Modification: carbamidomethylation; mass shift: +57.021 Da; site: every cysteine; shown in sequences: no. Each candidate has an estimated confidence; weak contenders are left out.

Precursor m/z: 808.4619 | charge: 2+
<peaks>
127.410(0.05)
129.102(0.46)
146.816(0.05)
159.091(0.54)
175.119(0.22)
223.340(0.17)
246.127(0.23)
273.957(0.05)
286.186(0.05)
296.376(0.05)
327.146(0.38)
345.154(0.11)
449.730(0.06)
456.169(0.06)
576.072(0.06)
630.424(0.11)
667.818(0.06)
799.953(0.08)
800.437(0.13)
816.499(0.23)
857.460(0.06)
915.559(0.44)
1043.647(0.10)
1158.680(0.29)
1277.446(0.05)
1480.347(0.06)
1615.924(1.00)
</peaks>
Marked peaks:
175.119	y1
630.424	y5
816.499	y7
915.559	y8
1043.647	y9
1158.680	y10
345.154	b3
800.437	b7
286.186	y2-NH3
327.146	b3-H2O
799.953	parent-NH3++
159.091	imm(W)
Matches:
- GTWLDKVADTLIKR [very high, 99%]
Formula: C73H122N20O21
Theoretical neutral mass: 1614.9093 Da
Precursor error: -0.1 ppm
Intensity explained: 52%
Protein's organism: Nitrososphaera viennensis
Observed mass: 1614.909 Da
Order taken from the database: G1-W3, A8-D9, T10-K13

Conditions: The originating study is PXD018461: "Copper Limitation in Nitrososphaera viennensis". Sample origin: Nitrososphaera viennensis EN76. Experimental condition: strain: EN76; material: cells; treatment: copper limitation (TETA chelator); time: 13 days; extract: TRIzol protein extract. Proteolytic enzyme: trypsin. Analysis was carried out on Q Exactive Plus. Where isotope peaks gave a fragment's charge, it was converted to its singly charged m/z.